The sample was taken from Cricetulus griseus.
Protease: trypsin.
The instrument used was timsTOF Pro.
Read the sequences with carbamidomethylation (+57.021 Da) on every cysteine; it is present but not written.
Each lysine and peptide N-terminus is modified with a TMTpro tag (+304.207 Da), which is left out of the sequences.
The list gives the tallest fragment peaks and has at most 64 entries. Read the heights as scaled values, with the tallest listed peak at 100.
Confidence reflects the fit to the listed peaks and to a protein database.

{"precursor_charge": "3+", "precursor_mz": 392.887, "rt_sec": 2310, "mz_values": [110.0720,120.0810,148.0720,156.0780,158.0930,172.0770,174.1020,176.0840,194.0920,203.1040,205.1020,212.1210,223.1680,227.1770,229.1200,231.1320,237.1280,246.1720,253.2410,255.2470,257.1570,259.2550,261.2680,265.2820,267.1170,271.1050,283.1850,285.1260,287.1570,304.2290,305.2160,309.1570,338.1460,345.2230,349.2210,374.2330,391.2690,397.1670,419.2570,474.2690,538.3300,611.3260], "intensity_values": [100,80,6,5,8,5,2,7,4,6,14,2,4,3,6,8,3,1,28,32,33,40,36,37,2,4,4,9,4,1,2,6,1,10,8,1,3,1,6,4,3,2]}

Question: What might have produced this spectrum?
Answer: NFHEAVR, probability 0.95

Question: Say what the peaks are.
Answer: 110.0720 Imm-H, 120.0810 Imm-F, 257.1570 y2-NH3, 345.2230 y3, 158.0930 y1-NH3, 419.2570 b1, 229.1200 y4-NH3²⁺, 474.2690 y4, 538.3300 a2, 391.2690 a1, 611.3260 y5, 305.2160 intact tag, 338.1460 int. HEA

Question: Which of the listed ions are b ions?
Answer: b1.

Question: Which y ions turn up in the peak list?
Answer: y3, y4 and y5.

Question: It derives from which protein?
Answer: 6-phosphofructokinase (H671_3g9260, A0A061I9H2), residues 390 to 396 (not unique: other genes encoding it, 2).